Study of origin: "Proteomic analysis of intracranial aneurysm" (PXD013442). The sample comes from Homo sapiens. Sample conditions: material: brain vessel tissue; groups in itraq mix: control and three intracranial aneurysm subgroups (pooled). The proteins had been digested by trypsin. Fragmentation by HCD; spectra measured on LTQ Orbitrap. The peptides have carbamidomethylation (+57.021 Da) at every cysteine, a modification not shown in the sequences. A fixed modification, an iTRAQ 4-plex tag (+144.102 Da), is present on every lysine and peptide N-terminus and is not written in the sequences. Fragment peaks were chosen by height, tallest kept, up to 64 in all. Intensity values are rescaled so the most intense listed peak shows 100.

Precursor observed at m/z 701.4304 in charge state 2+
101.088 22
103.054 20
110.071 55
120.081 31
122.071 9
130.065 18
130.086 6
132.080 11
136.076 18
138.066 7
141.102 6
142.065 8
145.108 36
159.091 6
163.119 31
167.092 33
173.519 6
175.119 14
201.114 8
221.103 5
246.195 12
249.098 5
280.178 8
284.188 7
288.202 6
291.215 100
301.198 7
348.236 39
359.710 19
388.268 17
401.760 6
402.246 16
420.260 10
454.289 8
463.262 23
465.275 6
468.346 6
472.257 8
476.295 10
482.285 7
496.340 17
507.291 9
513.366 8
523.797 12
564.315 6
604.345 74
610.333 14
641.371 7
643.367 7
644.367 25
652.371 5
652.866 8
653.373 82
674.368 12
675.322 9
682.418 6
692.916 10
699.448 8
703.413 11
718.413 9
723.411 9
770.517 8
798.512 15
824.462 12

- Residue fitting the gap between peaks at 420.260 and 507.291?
  Gap 87.031: serine (S), residue mass 87.032.

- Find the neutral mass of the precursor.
  1400.846 Da, from (m/z − 1.00728) × 2.

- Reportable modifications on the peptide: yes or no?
  Negative.

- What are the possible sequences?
  RLVWVPSEK (prob. 0.99)

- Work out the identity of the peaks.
  y1 at 291.215, y2 at 420.260, y3 at 507.291, y4 at 604.345, y5 at 703.413, b3 at 513.366, b4 at 699.448, b5 at 798.512, y2-H2O at 402.246, b3-NH3 at 496.340, b4-NH3 at 682.418, a5 at 770.517, prec-NH3^2 at 692.916, Imm-W at 159.091, whole tag at 145.108

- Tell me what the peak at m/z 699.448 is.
  At m/z 699.448 the ion is b4, which denotes the first 4 residues (RLVW), charge 1+.

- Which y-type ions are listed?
  y1, y2, y3, y4 and y5.

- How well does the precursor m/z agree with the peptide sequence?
  Theory gives m/z 701.4265; the error is then +5.6 ppm.

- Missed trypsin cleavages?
  The count is 1, after R1.